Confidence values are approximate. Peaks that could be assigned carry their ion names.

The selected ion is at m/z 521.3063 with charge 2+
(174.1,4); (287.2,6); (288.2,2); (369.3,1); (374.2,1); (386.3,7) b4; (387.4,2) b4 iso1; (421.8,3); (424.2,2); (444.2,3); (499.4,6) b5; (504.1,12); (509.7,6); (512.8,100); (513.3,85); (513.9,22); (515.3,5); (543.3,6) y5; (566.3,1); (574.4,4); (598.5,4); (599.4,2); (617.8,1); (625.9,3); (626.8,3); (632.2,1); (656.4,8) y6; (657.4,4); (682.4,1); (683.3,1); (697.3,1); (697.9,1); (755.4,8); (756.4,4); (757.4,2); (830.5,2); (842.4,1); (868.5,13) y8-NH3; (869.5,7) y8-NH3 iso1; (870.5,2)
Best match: VGQTLGTIPR
Assignment confidence: 90%
Elemental formula: C45H80N14O14
Precursor mass error: +0.2 ppm
Order not fixed by the main ion series: V1-T4, G6-R10

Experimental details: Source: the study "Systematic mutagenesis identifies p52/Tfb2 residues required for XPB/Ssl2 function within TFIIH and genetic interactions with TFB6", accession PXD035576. The sample under study is from Saccharomyces cerevisiae. Experimental condition: material: Rad3-protein A immunoprecipitate (TFIIH) from whole-cell extract; medium: CSM minus leucine; extract: IgG pull-down, TEV elution, trypsin digest. Peptides were generated by digestion with trypsin. Spectra were acquired on Orbitrap Eclipse. Expect fragment mass errors of up to 0.5 m/z.